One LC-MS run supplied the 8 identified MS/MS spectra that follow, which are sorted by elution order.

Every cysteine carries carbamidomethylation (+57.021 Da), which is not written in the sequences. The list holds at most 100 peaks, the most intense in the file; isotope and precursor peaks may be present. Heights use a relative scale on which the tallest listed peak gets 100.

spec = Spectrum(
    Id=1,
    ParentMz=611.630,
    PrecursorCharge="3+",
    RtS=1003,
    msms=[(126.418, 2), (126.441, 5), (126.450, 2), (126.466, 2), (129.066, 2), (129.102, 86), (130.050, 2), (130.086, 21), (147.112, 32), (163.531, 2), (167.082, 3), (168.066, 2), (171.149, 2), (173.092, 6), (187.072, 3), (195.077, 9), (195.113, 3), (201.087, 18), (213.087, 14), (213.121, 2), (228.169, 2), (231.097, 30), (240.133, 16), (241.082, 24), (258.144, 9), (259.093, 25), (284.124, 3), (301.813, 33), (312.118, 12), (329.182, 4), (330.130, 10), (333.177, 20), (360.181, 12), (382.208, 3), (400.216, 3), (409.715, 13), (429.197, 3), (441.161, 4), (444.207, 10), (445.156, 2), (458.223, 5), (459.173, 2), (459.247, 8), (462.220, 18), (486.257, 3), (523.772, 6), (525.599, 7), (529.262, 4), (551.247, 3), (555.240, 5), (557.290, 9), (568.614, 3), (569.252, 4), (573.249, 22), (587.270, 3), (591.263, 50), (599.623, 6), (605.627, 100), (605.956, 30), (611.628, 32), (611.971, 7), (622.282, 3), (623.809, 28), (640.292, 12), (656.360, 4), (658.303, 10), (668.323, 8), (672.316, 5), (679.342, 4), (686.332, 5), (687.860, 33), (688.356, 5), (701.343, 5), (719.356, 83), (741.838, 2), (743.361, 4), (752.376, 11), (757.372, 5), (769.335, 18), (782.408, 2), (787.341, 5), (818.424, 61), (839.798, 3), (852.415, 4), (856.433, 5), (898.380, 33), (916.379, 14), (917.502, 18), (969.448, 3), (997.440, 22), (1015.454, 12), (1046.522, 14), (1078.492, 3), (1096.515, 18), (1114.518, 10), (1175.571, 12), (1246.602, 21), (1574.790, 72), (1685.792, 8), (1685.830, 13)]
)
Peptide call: EEAEKAEEVVKEEGEK
Probability: 0.99
Peak assignments: 129.102 y(1)-H2O, 130.086 y(1)-NH3, 147.112 y(1), 173.092 internal-EA-CO, 187.072 internal-EG, 201.087 internal-EA, 228.169 internal-VK, 231.097 a(2), 241.082 b(2)-H2O, 258.144 y(2)-H2O, 259.093 b(2), 312.118 b(3)-H2O, 329.182 internal-AEK, 330.130 b(3), 333.177 y(3), 360.181 y(6)++, 400.216 internal-AEKA, 409.715 y(7)++, 429.197 internal-AEEV, 441.161 b(4)-H2O, 444.207 y(4)-H2O, 445.156 internal-EEGE, 458.223 internal-EAEK, 459.173 b(4), 459.247 y(8)++, 462.220 y(4), 486.257 internal-VKEE, 523.772 y(9)++, 525.599 y(14)+++, 568.614 y(15)+++, 569.252 b(5)-H2O, 573.249 y(5)-H2O, 587.270 b(5), 591.263 y(5), 605.627 parent-H2O+++, 605.956 parent-H2O+++ 13C, 611.628 parent+++, 623.809 y(11)++, 640.292 b(6)-H2O, 658.303 b(6), 679.342 y(12)-NH3++, 686.332 b(12)++, 687.860 y(12)++, 688.356 y(12)++ 13C, 701.343 y(6)-H2O, 719.356 y(6), 741.838 b(13)-H2O++, 743.361 y(13)-H2O++, 752.376 y(13)++, 769.335 b(7)-H2O, 787.341 b(7), 818.424 y(7), 852.415 y(15)++, 898.380 b(8)-H2O, 916.379 b(8), 917.502 y(8), 997.440 b(9)-H2O, 1015.454 b(9), 1046.522 y(9), 1096.515 b(10)-H2O, 1114.518 b(10), 1175.571 y(10), 1246.602 y(11), 1574.790 y(14), 1685.830 y(15)-H2O

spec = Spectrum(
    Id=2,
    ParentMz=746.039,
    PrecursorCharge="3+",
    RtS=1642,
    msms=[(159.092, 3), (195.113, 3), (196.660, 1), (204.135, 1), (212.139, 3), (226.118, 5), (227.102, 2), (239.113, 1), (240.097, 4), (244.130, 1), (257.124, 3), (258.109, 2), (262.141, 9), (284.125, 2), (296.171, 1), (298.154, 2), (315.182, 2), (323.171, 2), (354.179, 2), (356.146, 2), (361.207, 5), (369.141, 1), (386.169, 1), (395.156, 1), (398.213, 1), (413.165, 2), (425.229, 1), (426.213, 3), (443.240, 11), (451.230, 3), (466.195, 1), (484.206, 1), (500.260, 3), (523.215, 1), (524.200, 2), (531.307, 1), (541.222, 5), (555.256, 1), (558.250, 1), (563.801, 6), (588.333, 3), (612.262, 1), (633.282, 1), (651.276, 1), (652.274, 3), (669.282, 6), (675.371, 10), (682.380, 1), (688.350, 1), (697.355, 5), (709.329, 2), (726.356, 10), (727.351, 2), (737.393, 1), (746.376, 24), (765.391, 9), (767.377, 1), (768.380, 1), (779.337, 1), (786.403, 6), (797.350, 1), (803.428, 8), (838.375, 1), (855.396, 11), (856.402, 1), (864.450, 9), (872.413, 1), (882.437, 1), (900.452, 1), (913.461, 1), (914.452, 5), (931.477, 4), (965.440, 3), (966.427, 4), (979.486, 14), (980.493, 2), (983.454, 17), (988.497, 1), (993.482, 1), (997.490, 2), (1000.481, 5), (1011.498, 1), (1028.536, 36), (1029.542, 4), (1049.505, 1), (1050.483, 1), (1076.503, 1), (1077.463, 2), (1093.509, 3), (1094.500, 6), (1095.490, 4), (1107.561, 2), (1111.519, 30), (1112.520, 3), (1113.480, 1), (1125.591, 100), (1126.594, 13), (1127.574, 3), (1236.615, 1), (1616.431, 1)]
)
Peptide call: KWQGPEEQQPPQQSGGIVDK
Probability: 0.99
Peak assignments: 159.092 imm W, 195.113 internal-PP, 226.118 internal-QP, 227.102 internal-PE, 240.097 internal-EQ-H2O, 244.130 y(2)-H2O, 257.124 internal-QQ, 258.109 internal-EQ, 262.141 y(2), 284.125 internal-GPE, 298.154 b(2)-NH3, 315.182 b(2), 323.171 internal-QPP, 354.179 internal-QQP, 356.146 internal-PEE, 361.207 y(3), 386.169 internal-EQQ, 413.165 internal-GPEE, 425.229 b(3)-H2O, 426.213 b(3)-NH3, 443.240 b(3), 451.230 internal-QQPP, 484.206 internal-PEEQ, 500.260 b(4), 531.307 y(5), 588.333 y(6), 612.262 internal-PEEQQ, 675.371 y(7), 709.329 b(6)-NH3, 726.356 b(6), 786.403 y(8)-NH3, 803.428 y(8), 838.375 b(7)-NH3, 855.396 b(7), 856.402 b(7) 13C, 913.461 y(9)-H2O, 914.452 y(9)-NH3, 931.477 y(9), 965.440 b(8)-H2O, 966.427 b(8)-NH3, 979.486 b(18)-NH3++, 983.454 b(8), 1011.498 y(10)-NH3, 1028.536 y(10), 1029.542 y(10) 13C, 1093.509 b(9)-H2O, 1094.500 b(9)-NH3, 1107.561 y(11)-H2O, 1111.519 b(9), 1112.520 b(9) 13C, 1125.591 y(11), 1126.594 y(11) 13C, 1236.615 y(12)-NH3

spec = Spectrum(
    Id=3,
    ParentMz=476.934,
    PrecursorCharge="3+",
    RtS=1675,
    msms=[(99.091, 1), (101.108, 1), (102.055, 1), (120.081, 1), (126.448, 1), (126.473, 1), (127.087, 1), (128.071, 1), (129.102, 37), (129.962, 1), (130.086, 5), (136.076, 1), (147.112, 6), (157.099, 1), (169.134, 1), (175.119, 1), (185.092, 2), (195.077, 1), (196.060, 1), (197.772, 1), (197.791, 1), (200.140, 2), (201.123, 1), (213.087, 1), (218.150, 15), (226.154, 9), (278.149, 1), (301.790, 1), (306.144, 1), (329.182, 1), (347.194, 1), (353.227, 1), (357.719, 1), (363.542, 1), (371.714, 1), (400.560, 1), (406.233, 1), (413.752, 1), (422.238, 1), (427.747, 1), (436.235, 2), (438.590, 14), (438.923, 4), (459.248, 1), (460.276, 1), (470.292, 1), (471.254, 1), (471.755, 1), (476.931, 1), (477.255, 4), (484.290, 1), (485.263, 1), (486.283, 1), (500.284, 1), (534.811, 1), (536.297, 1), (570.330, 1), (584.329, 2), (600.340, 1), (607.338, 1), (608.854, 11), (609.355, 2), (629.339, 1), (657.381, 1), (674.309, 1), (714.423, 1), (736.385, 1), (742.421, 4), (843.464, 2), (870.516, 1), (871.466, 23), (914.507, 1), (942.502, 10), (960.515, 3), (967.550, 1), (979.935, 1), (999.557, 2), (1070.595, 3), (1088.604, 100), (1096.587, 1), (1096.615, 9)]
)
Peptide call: DPKPVREFLEAK
Probability: 0.90
Peak assignments: 101.108 imm K, 102.055 imm E, 120.081 imm F, 129.102 y(1)-H2O, 130.086 y(1)-NH3, 147.112 y(1), 185.092 a(2), 195.077 b(2)-H2O, 200.140 y(2)-H2O, 201.123 y(2)-NH3, 213.087 b(2), 218.150 y(2), 226.154 internal-PK, 329.182 y(3)-H2O, 347.194 y(3), 353.227 internal-PVR, 363.542 y(9)+++, 438.590 y(11)+++, 438.923 y(11)+++ 13C, 460.276 y(4), 471.254 parent-NH3+++, 476.931 parent+++, 485.263 b(8)++, 536.297 y(9)-NH3++, 600.340 y(10)-NH3++, 607.338 y(5), 608.854 y(10)++, 609.355 y(10)++ 13C, 629.339 internal-PVREF, 657.381 y(11)++, 736.385 y(6), 742.421 internal-PVREFL, 1070.595 y(9)-H2O, 1088.604 y(9)

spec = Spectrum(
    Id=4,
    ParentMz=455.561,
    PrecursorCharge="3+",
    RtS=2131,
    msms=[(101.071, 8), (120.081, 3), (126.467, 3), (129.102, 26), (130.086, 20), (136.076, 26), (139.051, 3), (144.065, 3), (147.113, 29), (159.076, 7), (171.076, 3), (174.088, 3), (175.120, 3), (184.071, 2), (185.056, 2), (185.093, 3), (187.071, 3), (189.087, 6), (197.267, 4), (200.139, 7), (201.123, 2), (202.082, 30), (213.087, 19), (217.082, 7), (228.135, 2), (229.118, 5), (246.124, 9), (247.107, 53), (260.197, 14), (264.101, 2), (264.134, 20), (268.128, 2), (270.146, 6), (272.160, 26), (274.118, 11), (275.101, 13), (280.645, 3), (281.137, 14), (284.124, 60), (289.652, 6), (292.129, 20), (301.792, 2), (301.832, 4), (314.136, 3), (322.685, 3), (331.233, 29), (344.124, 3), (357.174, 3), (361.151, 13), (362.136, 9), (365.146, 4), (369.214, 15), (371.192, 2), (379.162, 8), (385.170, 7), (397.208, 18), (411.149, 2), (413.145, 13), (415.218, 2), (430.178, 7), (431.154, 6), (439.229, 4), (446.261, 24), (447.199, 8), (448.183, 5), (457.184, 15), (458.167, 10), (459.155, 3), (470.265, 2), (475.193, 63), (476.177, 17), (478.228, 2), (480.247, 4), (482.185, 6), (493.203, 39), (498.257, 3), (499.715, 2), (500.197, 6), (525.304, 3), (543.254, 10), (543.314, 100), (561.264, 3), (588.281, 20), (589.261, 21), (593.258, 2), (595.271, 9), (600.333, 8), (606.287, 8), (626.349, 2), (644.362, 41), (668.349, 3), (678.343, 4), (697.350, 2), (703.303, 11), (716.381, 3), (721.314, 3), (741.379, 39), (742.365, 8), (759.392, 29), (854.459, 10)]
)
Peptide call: QYSNIDTPDALK
Probability: 0.99
Peak assignments: 101.071 a(1), 129.102 y(1)-H2O, 130.086 y(1)-NH3, 136.076 imm Y, 147.113 y(1), 159.076 internal-DA-CO, 174.088 internal-SN-CO, 184.071 internal-SN-H2O, 185.093 internal-PD-CO, 187.071 internal-DA, 189.087 internal-DT-CO, 200.139 internal-NI-CO, 201.123 internal-ID-CO, 202.082 internal-SN, 213.087 internal-PD, 217.082 internal-DT, 228.135 internal-NI, 229.118 internal-ID, 260.197 y(2), 264.134 a(2), 272.160 y(5)++, 274.118 b(2)-H2O, 275.101 b(2)-NH3, 284.124 internal-PDA, 292.129 b(2), 314.136 internal-DTP, 322.685 y(6)++, 331.233 y(3), 361.151 b(3)-H2O, 362.136 b(3)-NH3, 365.146 internal-YSN, 371.192 y(7)-H2O++, 379.162 b(3), 385.170 internal-TPDA, 397.208 internal-PDAL, 446.261 y(4), 475.193 b(4)-H2O, 476.177 b(4)-NH3, 478.228 internal-YSNI, 493.203 b(4), 525.304 y(5)-H2O, 543.314 y(5), 588.281 b(5)-H2O, 589.261 b(5)-NH3, 606.287 b(5), 626.349 y(6)-H2O, 644.362 y(6), 703.303 b(6)-H2O, 721.314 b(6), 741.379 y(7)-H2O, 742.365 y(7)-NH3, 759.392 y(7), 854.459 y(8)-H2O

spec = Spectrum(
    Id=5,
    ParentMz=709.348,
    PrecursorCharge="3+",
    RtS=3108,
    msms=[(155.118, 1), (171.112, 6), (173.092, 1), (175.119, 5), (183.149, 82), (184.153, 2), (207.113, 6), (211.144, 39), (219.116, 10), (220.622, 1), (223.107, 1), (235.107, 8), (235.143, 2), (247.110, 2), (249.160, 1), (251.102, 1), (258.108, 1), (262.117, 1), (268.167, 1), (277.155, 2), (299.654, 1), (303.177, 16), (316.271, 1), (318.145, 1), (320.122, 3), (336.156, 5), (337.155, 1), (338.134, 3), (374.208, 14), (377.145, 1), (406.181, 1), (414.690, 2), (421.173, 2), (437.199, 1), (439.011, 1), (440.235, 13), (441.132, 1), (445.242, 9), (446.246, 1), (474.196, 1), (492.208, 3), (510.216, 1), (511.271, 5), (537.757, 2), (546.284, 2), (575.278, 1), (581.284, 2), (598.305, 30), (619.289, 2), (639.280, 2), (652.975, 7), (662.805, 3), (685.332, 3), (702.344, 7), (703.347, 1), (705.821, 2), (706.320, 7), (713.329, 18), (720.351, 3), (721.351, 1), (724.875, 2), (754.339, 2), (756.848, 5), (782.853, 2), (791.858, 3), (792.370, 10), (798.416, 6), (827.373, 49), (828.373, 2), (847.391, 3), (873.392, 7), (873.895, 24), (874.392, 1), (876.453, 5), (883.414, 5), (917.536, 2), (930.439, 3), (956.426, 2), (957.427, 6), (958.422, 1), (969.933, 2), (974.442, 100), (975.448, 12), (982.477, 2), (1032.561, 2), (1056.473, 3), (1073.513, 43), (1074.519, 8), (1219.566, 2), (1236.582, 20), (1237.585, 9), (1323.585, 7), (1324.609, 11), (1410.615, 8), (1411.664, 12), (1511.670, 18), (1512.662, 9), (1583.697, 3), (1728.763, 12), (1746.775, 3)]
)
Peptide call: AVPIYATSSYVFNDSAHGAR
Probability: 0.99
Peak assignments: 171.112 b(2), 173.092 internal-AT, 175.119 y(1), 183.149 internal-PI-CO, 184.153 internal-PI-CO 13C, 207.113 internal-YA-CO, 211.144 internal-PI, 220.622 y(4)++, 223.107 internal-SY-CO, 235.107 internal-YA, 249.160 internal-IY-CO, 251.102 internal-SY, 262.117 internal-FN, 268.167 b(3), 277.155 internal-IY, 299.654 y(6)++, 303.177 y(3), 318.145 internal-YAT-H2O, 320.122 internal-SSY-H2O, 336.156 internal-YAT, 338.134 internal-SSY, 374.208 internal-PIY, 377.145 internal-FND, 437.199 internal-SSYV, 440.235 y(4), 445.242 internal-PIYA, 446.246 internal-PIYA 13C, 511.271 y(5), 581.284 y(6)-NH3, 598.305 y(6), 705.821 y(13)++, 713.329 y(7), 782.853 y(15)-H2O++, 791.858 y(15)++, 827.373 y(8), 828.373 y(8) 13C, 873.392 y(16)++, 956.426 y(9)-H2O, 957.427 y(9)-NH3, 958.422 y(9)-NH3 13C, 969.933 y(18)-NH3++, 974.442 y(9), 975.448 y(9) 13C, 1056.473 y(10)-NH3, 1073.513 y(10), 1074.519 y(10) 13C, 1236.582 y(11), 1237.585 y(11) 13C, 1323.585 y(12), 1410.615 y(13), 1511.670 y(14), 1512.662 y(14) 13C, 1728.763 y(16)-NH3

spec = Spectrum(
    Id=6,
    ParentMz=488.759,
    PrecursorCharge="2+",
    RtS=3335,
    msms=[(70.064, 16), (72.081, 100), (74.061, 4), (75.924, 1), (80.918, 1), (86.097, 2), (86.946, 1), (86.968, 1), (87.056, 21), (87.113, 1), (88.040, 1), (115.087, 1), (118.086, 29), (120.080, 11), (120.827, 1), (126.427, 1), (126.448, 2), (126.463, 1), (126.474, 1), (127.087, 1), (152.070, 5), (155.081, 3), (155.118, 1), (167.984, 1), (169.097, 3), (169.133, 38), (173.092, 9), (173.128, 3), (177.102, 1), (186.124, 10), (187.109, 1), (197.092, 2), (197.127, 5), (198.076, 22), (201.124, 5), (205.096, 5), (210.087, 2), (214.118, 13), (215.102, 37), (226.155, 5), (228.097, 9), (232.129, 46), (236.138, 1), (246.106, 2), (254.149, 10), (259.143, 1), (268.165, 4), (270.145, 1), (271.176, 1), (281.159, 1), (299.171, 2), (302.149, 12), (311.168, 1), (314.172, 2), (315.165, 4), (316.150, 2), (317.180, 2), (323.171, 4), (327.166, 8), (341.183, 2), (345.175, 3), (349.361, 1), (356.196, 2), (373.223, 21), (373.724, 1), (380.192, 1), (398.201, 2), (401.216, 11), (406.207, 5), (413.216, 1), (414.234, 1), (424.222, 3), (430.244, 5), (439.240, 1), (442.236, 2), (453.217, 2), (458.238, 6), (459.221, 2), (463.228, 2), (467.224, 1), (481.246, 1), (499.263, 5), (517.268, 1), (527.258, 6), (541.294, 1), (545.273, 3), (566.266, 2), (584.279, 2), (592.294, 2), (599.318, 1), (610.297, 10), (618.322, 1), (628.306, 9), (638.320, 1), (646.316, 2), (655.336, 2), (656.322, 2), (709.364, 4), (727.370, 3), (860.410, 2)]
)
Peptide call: FGPVGSTVNV
Probability: 0.99
Peak assignments: 70.064 imm P, 72.081 imm V, 74.061 imm T, 87.056 imm N, 118.086 y(1), 120.080 imm F, 127.087 internal-GP-CO, 155.081 internal-GP, 169.133 internal-PV-CO, 173.128 internal-TV-CO, 177.102 a(2), 197.127 internal-PV, 201.124 internal-TV, 205.096 b(2), 214.118 y(2)-H2O, 215.102 y(2)-NH3, 228.097 internal-GST-H2O, 232.129 y(2), 246.106 internal-GST, 254.149 internal-GPV, 302.149 b(3), 311.168 internal-GPVG, 314.172 y(3)-NH3, 315.165 internal-TVN, 341.183 internal-PVGS, 345.175 internal-VGST, 373.223 a(4), 401.216 b(4), 414.234 y(4)-H2O, 430.244 a(5), 458.238 b(5), 527.258 b(6)-H2O, 541.294 internal-PVGSTV, 545.273 b(6), 618.322 a(7), 628.306 b(7)-H2O, 646.316 b(7), 727.370 b(8)-H2O

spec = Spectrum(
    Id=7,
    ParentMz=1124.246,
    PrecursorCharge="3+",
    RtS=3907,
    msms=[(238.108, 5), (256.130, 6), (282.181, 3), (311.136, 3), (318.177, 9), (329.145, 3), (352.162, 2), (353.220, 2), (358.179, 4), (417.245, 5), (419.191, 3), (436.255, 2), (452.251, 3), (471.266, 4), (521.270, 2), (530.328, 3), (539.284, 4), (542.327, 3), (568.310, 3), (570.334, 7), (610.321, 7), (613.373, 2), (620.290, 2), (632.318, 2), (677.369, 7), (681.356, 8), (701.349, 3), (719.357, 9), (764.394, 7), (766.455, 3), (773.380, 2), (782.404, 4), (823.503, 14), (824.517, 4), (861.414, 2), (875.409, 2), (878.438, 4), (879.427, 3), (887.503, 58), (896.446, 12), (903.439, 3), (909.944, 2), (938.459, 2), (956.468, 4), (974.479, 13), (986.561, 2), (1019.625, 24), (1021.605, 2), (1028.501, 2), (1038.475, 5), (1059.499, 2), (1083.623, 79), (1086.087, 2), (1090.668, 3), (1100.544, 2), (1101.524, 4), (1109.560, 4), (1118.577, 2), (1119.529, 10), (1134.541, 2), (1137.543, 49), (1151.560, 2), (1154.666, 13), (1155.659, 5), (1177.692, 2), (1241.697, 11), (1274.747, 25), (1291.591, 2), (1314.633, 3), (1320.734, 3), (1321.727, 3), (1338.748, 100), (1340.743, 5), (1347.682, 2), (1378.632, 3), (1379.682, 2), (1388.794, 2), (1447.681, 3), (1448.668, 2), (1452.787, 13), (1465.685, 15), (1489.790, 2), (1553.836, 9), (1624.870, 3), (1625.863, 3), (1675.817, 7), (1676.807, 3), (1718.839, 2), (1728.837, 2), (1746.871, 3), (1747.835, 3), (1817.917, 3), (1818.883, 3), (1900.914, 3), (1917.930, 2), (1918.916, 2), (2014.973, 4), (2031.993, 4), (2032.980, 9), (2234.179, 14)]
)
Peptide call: VKESTSSPSAYPGSSPLAATNPSAPVPIM[Oxidation]LVGNK
Probability: 0.99
Peak assignments: 256.130 internal-PSA, 282.181 internal-PLA, 318.177 y(3), 329.145 internal-PGSS, 353.220 internal-PLAA, 358.179 internal-PIM[Oxidation], 417.245 y(4), 419.191 internal-PSAY, 452.251 internal-PSAPV, 471.266 internal-PIM[Oxidation]L, 530.328 y(5), 539.284 internal-PGSSPL, 568.310 internal-PLAATN, 570.334 internal-PIM[Oxidation]LV, 632.318 b(6), 677.369 y(6), 701.349 b(7)-H2O, 719.357 b(7), 823.503 y(8)-CH4SO, 887.503 y(8), 903.439 b(9), 956.468 b(10)-H2O, 974.479 b(10), 986.561 y(9), 1019.625 y(10)-CH4SO, 1083.623 y(10), 1090.668 y(11)-CH4SO, 1118.577 parent-NH3+++, 1119.529 b(11)-H2O, 1137.543 b(11), 1154.666 y(11), 1177.692 y(12)-CH4SO, 1241.697 y(12), 1274.747 y(13)-CH4SO, 1320.734 y(13)-H2O, 1321.727 y(13)-NH3, 1338.748 y(13), 1347.682 b(28)++, 1378.632 b(14), 1388.794 y(14)-CH4SO, 1447.681 b(15)-H2O, 1452.787 y(14), 1465.685 b(15), 1553.836 y(15), 1624.870 y(16), 1625.863 y(16) 13C, 1675.817 b(17), 1676.807 b(17) 13C, 1728.837 b(18)-H2O, 1746.871 b(18), 1817.917 b(19), 1900.914 b(20)-H2O, 2014.973 b(21)-H2O, 2032.980 b(21), 2234.179 y(23)

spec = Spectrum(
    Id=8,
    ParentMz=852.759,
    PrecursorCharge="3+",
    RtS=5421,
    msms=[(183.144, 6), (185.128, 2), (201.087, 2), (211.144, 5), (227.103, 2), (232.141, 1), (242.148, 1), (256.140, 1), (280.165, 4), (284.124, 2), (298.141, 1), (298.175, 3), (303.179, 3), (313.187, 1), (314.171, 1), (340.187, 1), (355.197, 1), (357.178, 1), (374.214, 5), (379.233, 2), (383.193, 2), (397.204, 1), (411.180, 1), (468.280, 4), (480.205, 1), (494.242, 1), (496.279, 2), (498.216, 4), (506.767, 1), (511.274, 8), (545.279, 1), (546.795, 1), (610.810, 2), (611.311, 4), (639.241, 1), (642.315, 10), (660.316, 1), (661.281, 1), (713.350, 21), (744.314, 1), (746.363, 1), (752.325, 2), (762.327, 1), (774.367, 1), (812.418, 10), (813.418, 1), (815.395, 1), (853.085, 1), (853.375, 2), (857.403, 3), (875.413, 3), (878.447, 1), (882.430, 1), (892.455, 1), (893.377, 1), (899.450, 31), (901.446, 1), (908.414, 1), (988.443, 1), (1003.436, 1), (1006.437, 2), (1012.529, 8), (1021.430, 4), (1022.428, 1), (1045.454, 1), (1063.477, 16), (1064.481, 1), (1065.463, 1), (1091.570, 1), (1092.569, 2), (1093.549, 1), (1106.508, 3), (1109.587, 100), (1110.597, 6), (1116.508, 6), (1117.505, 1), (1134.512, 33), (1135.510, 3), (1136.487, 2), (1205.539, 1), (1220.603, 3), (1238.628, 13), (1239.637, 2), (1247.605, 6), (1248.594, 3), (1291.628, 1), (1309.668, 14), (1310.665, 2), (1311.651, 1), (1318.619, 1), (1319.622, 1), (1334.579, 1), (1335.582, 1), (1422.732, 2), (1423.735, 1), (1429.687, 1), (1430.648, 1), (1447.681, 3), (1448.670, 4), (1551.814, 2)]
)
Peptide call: LPEGVDYTMGALAEPLSVAMHAAGR
Probability: 0.98
Peak assignments: 185.128 internal-AL, 201.087 internal-AE, 211.144 b(2), 227.103 internal-PE, 232.141 y(2), 242.148 internal-GAL, 256.140 y(5)++, 280.165 internal-PLS-H2O, 284.124 internal-PEG, 298.141 internal-AEP, 298.175 internal-PLS, 303.179 y(3), 313.187 internal-GALA, 314.171 internal-LAE, 340.187 b(3), 357.178 y(7)++, 374.214 y(4), 383.193 internal-PEGV, 397.204 b(4), 411.180 internal-AMHA, 468.280 a(5), 494.242 y(5)-NH3, 496.279 b(5), 498.216 internal-PEGVD, 506.767 y(10)++, 511.274 y(5), 610.810 y(12)-H2O++, 642.315 y(6), 661.281 internal-PEGVDY, 713.350 y(7), 774.367 b(7), 812.418 y(8), 813.418 y(8) 13C, 857.403 b(8)-H2O, 875.413 b(8), 882.430 y(9)-NH3, 899.450 y(9), 988.443 b(9)-H2O, 1012.529 y(10), 1045.454 b(10)-H2O, 1063.477 b(10), 1064.481 b(10) 13C, 1091.570 y(11)-H2O, 1092.569 y(11)-NH3, 1109.587 y(11), 1110.597 y(11) 13C, 1116.508 b(11)-H2O, 1117.505 b(11)-H2O 13C, 1134.512 b(11), 1135.510 b(11) 13C, 1238.628 y(12), 1239.637 y(12) 13C, 1247.605 b(12), 1309.668 y(13), 1310.665 y(13) 13C, 1318.619 b(13), 1319.622 b(13) 13C, 1447.681 b(14)

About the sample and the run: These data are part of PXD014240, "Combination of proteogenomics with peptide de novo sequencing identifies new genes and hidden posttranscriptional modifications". The origin of the sample is Sordaria macrospora. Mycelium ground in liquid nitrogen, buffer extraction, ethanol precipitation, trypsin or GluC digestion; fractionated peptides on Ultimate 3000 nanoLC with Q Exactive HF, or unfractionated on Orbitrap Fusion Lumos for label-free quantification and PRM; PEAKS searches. The enzyme used for digestion was trypsin.